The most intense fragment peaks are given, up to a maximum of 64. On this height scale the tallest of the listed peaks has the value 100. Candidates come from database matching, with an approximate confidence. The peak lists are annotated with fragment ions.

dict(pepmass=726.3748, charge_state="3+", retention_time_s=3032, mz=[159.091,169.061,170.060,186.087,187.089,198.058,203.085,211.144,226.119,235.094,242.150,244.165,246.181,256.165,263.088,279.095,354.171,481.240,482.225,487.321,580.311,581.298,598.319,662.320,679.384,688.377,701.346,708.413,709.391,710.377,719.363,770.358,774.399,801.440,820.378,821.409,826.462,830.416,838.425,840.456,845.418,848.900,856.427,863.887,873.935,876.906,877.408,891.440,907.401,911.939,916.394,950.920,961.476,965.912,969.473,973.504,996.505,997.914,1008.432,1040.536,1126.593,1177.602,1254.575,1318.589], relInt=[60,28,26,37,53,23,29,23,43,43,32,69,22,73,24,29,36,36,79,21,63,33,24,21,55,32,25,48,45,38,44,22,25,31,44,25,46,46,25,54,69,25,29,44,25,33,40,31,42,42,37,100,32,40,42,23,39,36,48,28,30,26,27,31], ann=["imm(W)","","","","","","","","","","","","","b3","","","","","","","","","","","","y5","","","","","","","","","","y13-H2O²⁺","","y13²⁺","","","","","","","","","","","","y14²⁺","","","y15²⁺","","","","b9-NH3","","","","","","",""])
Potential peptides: {"AAIVYHTKEM(+15.99)ESIWNLQK": "90%"}
Chemical formula: C98H153N25O29S; Precursor mass error: +1.8 ppm; Share of listed intensity explained: 14%; Protein match: FMR1-interacting protein NUFIP2 (Nufip2, Q5F2E7); Residues: 657-674; Precursor neutral mass: 2176.103 Da

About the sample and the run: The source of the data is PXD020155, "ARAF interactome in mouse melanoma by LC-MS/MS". In terms of species, the sample is from Mus musculus. The enzyme used for digestion was trypsin. Instrument: Q Exactive HF-X (fragmentation by HCD).